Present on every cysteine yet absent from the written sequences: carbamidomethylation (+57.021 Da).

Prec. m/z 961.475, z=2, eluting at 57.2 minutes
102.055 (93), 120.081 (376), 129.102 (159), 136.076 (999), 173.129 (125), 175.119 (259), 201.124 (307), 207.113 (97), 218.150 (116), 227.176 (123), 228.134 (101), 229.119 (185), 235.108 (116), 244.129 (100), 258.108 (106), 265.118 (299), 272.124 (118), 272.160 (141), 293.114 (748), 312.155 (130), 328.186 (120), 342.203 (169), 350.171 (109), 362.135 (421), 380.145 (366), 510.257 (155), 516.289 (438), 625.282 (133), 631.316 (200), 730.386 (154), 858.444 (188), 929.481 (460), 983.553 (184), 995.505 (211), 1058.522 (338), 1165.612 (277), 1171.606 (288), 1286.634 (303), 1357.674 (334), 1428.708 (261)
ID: DGVEENLGLGSLLDYEAK
Match probability: 90%
Alternative assignments: -
PTMs: none
Formula: C83H132N20O32
Order not shown by the fragments: D1-V3, E4-L7, G8-L9, G10-L13, Y15-E16, A17-K18
Fragment assignments:
102.055 93 imm E
120.081 376 ?
129.102 159 y1-H2O
136.076 999 imm Y
173.129 125 ?
175.119 259 ?
201.124 307 y2-NH3
207.113 97 ?
218.150 116 y2
227.176 123 ?
228.134 101 int. GLG
229.119 185 ?
235.108 116 ?
244.129 100 a3
258.108 106 ?
265.118 299 ?
272.124 118 b3
272.160 141 ?
293.114 748 ?
312.155 130 ?
328.186 120 ?
342.203 169 int. LLD
350.171 109 ?
362.135 421 ?
380.145 366 ?
510.257 155 y4
516.289 438 ?
625.282 133 y5
631.316 200 ?
730.386 154 ?
858.444 188 ?
929.481 460 ?
983.553 184 ?
995.505 211 y9
1058.522 338 ?
1165.612 277 y11
1171.606 288 ?
1286.634 303 ?
1357.674 334 ?
1428.708 261 ?
Another precursor seems to contribute: YESLAADLEAQVDNLNR [z=2] - 175.12 y1, 293.11 b2, 380.15 b3, 516.29 y4, 631.32 y5, 730.39 y6, 858.44 y7, 929.48 y8, 1058.52 y9, 1171.61 y10, 1286.63 y11, 1357.67 y12, 1428.71 y13

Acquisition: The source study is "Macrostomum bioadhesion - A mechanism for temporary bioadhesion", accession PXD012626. The analysed material came from Macrostomum lignano. Sample details: strain: DV1; material: tail tissue; extract: deglycosylated. Digestion: trypsin. Data were collected with HCD fragmentation on Q Exactive.